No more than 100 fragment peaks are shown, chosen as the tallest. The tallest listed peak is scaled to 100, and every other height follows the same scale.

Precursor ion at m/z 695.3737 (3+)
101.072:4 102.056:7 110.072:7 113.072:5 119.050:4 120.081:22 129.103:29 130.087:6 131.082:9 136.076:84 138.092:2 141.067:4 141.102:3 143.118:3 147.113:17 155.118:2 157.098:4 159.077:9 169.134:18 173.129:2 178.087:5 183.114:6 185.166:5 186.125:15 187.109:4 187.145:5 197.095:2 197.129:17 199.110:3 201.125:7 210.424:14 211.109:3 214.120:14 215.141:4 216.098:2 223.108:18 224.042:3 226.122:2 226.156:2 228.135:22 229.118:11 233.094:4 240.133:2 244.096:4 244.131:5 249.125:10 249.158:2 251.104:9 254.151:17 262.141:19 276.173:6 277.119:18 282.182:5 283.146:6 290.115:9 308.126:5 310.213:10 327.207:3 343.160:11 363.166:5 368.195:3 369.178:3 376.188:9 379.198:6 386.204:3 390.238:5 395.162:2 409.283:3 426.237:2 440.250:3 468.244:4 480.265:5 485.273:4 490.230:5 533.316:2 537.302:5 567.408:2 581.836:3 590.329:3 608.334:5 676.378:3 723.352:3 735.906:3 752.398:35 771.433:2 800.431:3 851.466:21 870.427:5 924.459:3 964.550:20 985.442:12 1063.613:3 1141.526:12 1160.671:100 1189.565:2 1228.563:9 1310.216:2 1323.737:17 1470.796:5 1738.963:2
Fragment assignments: immonium E (102.06) | immonium F (120.08) | y1-H2O (129.10) | y1-NH3 (130.09) | a2 (131.08) | immonium Y (136.08) | b2-H2O (141.07) | y1 (147.11) | int(VG) (157.10) | b2 (159.08) | int(PV-CO) (169.13) | int(NV-CO) (186.13) | y3-NH3++ (187.11) | int(TL-CO) (187.15) | int(PV) (197.13) | int(VE-CO) (201.13) | int(VE-H2O) (211.11) | int(NV) (214.12) | int(TL) (215.14) | int(GSA) (216.10) | int(LN) (228.14) | int(VE) (229.12) | y2-H2O (244.13) | int(EF-CO) (249.13) | b3-H2O (254.15) | y2 (262.14) | int(FK) (276.17) | int(EF) (277.12) | int(PVL) (310.21) | int(LNV) (327.21) | int(NVE) (343.16) | int(GSAF) (363.17) | b4-H2O (368.20) | b4-NH3 (369.18) | int(VEF) (376.19) | b4 (386.20) | y3 (390.24) | int(PVLV) (409.28) | y8++ (426.24) | b5-NH3 (468.24) | b5 (485.27) | int(NVEF) (490.23) | y4 (537.30) | y13++ (735.91) | y7 (752.40) | y14++ (800.43) | y8 (851.47) | b8 (924.46) | y9 (964.55) | y10 (1063.61) | y11 (1160.67) | y12 (1323.74) | y13 (1470.80)
Rank 1: GTLNVEFYPVLVGSAFKN[Deamidated]K [99%]
Monoisotopic mass: 2083.0990 Da; Bonds covered: 14 of 18; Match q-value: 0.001; Protein: Elongation factor G (fusA, P80868); Stretches of unproven order: G1-T2, L3-N4, G13-A15

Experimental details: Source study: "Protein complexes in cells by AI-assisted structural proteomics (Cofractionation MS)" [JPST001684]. Species: Bacillus subtilis subsp. subtilis str. 168. Sample details: strain: 168. For digestion, trypsin was used. Source instrument: Q Exactive.